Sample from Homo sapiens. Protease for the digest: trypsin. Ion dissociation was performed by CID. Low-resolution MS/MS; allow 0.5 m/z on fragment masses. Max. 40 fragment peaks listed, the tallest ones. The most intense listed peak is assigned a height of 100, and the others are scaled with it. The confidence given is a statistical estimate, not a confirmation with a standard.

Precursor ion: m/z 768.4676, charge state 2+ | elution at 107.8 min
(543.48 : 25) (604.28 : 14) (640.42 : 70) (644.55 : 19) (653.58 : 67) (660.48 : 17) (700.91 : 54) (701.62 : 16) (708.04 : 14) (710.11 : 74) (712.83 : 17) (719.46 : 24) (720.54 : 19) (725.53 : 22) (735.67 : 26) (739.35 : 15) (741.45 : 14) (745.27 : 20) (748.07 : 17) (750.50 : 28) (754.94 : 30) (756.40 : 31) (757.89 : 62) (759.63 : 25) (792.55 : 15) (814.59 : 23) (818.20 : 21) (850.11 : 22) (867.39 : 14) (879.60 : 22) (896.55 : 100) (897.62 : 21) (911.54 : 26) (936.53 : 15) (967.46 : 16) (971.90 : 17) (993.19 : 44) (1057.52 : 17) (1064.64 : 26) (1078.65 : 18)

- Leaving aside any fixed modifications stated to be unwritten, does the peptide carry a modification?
  Nope.

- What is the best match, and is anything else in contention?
  RLTVGAAQVPAQLLV (99%)

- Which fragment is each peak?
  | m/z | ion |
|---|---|
| 543.48 | y5 |
| 640.42 | y6 |
| 653.58 | b13(2+) |
| 710.11 | b14(2+) |
| 739.35 | y7 |
| 759.63 | prec-H2O(2+) |
| 879.60 | b9-NH3 |
| 896.55 | b9 |
| 897.62 | b9 13C |
| 1064.64 | b11 |

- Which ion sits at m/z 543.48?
  The peak at m/z 543.48 comes from y5, that is, the last 5 residues (AQLLV), charge 1+.

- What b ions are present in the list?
  b9, b11, b13 and b14.